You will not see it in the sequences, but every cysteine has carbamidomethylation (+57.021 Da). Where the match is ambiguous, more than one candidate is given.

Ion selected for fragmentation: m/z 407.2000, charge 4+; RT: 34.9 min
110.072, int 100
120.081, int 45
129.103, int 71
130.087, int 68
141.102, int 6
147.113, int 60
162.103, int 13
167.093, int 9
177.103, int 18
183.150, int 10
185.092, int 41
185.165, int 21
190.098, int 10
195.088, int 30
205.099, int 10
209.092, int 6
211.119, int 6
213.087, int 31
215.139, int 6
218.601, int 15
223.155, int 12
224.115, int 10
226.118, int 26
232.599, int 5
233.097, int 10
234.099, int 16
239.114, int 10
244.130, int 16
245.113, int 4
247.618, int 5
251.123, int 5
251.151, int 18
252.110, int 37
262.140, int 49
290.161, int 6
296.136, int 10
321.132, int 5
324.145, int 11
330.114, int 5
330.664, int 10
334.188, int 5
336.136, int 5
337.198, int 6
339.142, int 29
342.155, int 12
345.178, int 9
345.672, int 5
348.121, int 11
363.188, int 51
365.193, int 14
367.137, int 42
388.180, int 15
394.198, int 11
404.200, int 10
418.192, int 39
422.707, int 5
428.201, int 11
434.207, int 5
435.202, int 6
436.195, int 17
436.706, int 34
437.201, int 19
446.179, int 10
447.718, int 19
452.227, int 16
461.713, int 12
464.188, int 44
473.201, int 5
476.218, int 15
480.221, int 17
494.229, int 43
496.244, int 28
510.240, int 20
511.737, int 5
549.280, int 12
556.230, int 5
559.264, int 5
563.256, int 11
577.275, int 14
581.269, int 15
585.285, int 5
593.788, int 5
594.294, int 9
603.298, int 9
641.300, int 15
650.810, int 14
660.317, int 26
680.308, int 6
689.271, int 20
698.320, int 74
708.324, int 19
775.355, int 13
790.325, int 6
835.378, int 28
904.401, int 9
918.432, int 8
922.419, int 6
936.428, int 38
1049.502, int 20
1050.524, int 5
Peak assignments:
110.07  immonium H
120.08  immonium F
129.10  y1-H2O
130.09  y1-NH3
147.11  y1
167.09  internal-GH-CO
177.10  internal-GF-CO
183.15  a2
185.09  internal-PD-CO
195.09  internal-GH
205.10  internal-GF
211.12  internal-TH-CO
213.09  internal-PD
215.14  internal-LT
223.16  internal-HL-CO
233.10  internal-MT
239.11  internal-TH
244.13  y2-H2O
245.11  y2-NH3
247.62  y4++
251.15  internal-HL
252.11  internal-GGH
262.14  y2
296.14  internal-THG
330.11  internal-MTD-H2O
336.14  internal-GFM
342.16  internal-HGF
345.18  y3-H2O
348.12  internal-MTD
363.19  y3
365.19  internal-GGHL
367.14  internal-DGGH
418.19  y7++
434.21  y12+++
464.19  internal-PDGGH
473.20  internal-HGFM
476.22  y4-H2O
494.23  y4
549.28  a6
559.26  b6-H2O
577.28  b6
593.79  y10++
641.30  y5
650.81  y12++
680.31  y6-H2O
698.32  y6
708.32  y13++
835.38  y7
936.43  y8
1049.50  y9
Potential peptides:
1. LPDGGHLTHGFMTDK, near certain, 99%
PTMs: none
Formula: C71H108N20O22S
Mass error: +2.5 ppm
Matched intensity: 67%
Source protein: Serine hydroxymethyltransferase, cytosolic (SHMT1, P34896)
Protein's organism: Homo sapiens
Precursor neutral mass: 1624.771 Da
Residues the ladder does not order: L1-P2

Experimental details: The sample derives from Homo sapiens. Ion dissociation was performed by HCD.